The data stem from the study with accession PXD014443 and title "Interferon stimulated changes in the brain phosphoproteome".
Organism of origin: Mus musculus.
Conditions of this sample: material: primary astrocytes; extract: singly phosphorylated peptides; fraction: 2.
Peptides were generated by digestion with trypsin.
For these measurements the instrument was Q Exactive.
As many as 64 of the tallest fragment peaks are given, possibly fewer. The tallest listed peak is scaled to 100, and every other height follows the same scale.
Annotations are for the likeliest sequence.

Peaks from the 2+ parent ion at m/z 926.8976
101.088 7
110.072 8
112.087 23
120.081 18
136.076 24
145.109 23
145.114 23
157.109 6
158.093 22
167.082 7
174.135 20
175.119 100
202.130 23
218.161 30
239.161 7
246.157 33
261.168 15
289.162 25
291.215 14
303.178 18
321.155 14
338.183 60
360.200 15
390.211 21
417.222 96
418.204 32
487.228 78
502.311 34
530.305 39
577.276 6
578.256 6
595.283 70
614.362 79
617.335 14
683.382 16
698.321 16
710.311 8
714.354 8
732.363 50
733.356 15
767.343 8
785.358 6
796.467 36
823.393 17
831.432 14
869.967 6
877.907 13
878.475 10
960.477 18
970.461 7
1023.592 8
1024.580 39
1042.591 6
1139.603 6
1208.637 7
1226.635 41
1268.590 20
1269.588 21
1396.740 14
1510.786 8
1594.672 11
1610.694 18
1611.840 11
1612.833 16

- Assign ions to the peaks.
  y1 +R 175.119; y2 +Y 338.183; y4 +QE 595.283; y5 +D 710.311; y6 +L 823.393; y7 +F 970.461; y10 +PNS 1268.590; b1 +[iTRAQ4plex]-G 202.130; b2 +S 289.162; b3 +E 418.204; y1-H2O 157.109; y1-NH3 158.093; y2-NH3 321.155; y4-H2O 577.276; y4-NH3 578.256; b4-H3PO4 487.228; b6-H3PO4 698.321; b7-H3PO4 785.358; a1 174.135; a2 261.168; a3 390.211; parent-H3PO4++ 877.907; R-NH3 immonium 112.087; F immonium 120.081; Y immonium 136.076; cleaved tag 145.109; y10 M+1 1269.588

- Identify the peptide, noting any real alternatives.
  [iTRAQ4plex]-GSES[Phospho]PNSFLDQEYR (99%)

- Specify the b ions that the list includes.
  b1, b2 and b3.

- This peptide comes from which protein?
  Connector enhancer of kinase suppressor of ras 2 (Cnksr2, Q80YA9), residues 387 to 400.

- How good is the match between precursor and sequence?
  m/z calculated: 926.8972. Resulting error: +0.4 ppm.